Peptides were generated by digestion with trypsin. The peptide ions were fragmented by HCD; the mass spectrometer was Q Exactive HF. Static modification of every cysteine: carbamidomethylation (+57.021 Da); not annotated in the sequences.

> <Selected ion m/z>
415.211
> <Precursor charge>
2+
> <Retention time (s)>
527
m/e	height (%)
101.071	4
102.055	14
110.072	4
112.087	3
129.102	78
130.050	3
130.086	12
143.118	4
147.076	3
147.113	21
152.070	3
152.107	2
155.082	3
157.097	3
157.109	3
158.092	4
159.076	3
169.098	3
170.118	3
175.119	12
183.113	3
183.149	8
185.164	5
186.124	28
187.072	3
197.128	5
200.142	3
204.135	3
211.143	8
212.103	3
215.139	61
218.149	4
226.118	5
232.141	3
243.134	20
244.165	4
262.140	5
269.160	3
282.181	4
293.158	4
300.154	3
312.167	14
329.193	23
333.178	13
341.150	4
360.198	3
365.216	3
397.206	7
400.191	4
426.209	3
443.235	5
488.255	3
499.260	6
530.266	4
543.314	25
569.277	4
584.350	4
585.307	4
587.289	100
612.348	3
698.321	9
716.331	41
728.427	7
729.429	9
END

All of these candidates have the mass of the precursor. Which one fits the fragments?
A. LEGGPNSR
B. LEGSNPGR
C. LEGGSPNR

The answer is B.

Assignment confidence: high
Ions assigned:
175.119: y1
232.141: y2
329.193: y3
443.235: y4
530.266: y5
587.289: y6
716.331: y7
243.134: b2
300.154: b3
157.109: y1-H2O
158.092: y1-NH3
312.167: y3-NH3
426.209: y4-NH3
569.277: y6-H2O
698.321: y7-H2O
215.139: a2
155.082: internal-PG
159.076: internal-EG-CO
187.072: internal-EG
212.103: internal-NP
102.055: E immonium
112.087: R-NH3 immonium